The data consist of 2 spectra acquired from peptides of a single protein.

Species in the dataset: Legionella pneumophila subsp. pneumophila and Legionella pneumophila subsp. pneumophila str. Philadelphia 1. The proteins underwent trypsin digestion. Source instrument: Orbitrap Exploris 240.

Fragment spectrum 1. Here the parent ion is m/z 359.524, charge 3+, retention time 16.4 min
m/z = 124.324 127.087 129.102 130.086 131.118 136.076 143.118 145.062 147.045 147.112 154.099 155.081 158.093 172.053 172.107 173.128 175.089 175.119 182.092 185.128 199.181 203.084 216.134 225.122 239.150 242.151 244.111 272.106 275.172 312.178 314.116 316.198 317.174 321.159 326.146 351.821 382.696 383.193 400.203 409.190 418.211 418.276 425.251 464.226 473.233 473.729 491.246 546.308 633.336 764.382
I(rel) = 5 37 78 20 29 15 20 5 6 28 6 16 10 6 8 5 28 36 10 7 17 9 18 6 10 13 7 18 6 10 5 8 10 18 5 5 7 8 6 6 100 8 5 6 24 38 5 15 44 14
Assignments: 147.11 -> y_1 +K | 321.16 -> y_2 +C[Propionamide] | 418.21 -> y_3 +P | 546.31 -> y_4 +K | 633.34 -> y_5 +S | 317.17 -> y_5^2+ | 764.38 -> y_6 +M | 382.70 -> y_6^2+ | 242.15 -> b_2 +LQ | 129.10 -> y_1-H2O | 130.09 -> y_1-NH3 | 400.20 -> y_3-H2O | 473.23 -> y_8-H2O^2+ | 473.73 -> y_8-NH3^2+ | 225.12 -> b_2-NH3 | 175.09 -> AM-CO internal | 203.08 -> AM internal | 216.13 -> SK internal | 244.11 -> PC[Propionamide]-CO internal | 272.11 -> PC[Propionamide] internal
Suggested sequence: LQAMSKPC[Propionamide]K
Probability: 0.90
Other possibilities: nothing close

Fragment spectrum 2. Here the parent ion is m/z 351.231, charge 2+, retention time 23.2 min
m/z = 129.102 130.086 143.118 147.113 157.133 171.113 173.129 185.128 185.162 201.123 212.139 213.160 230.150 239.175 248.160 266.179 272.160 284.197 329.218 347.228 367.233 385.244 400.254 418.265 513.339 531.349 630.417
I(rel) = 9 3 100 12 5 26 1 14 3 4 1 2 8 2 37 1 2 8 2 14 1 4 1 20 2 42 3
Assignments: 147.11 -> y_1 +K | 248.16 -> y_2 +T | 347.23 -> y_3 +V | 418.27 -> y_4 +A | 531.35 -> y_5 +L | 266.18 -> y_5^2+ | 630.42 -> y_6 +V | 171.11 -> b_2 +AV | 284.20 -> b_3 +L | 129.10 -> y_1-H2O | 130.09 -> y_1-NH3 | 230.15 -> y_2-H2O | 329.22 -> y_3-H2O | 400.25 -> y_4-H2O | 201.12 -> y_4-NH3^2+ | 513.34 -> y_5-H2O | 143.12 -> a_2 | 157.13 -> LA-CO internal | 185.13 -> LA internal | 213.16 -> VL internal | 272.16 -> AVT internal | 385.24 -> LAVT internal
Suggested sequence: AVLAVTK
Probability: 0.99
Other possibilities: nothing close

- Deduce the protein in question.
  Chaperonin GroEL (groEL, Q5ZXP3, Legionella pneumophila).

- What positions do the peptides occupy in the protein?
  AVLAVTK (122-128), LQAMSKPCK (130-138).

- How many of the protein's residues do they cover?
  16 of 548 residues; coverage 3%.